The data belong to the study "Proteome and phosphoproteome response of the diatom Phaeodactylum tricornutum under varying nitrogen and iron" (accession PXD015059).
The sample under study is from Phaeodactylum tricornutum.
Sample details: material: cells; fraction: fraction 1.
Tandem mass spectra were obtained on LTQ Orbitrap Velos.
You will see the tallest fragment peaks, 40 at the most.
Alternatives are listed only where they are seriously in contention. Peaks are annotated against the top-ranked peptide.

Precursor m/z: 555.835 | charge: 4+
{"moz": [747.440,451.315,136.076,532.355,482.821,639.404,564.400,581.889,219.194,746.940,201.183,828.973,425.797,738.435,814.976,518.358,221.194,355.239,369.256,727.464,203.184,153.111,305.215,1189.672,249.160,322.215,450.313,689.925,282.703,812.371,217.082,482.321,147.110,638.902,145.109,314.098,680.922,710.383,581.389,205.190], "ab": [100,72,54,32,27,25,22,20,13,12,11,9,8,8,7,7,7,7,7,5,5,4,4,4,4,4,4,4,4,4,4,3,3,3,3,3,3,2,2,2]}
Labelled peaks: 451.32 [y1], 564.40 [y2], 282.70 [y2^2], 727.46 [y3], 369.26 [b1^2], 425.80 [b2^2], 482.82 [b3^2], 532.36 [b4^2], 581.89 [b5^2], 639.40 [b6^2], 689.93 [b7^2], 747.44 [b8^2], 828.97 [b9^2], 680.92 [b7-H2O^2], 738.44 [b8-H2O^2], 217.08 [internal DT], 136.08 [Imm-Y], 305.22 [intact tag]
Potential peptides: {"(+304.21)-K(+304.21)INVVDTDYLK(+304.21)": "99%"}
Molecular formula: C80[13C]21H170N23[15N]3O28 | Theoretical neutral mass: 2219.3293 Da | Backbone bonds with an ion: 10 of 10 | Observed mass: 2219.311 Da | Order not shown by the fragments: none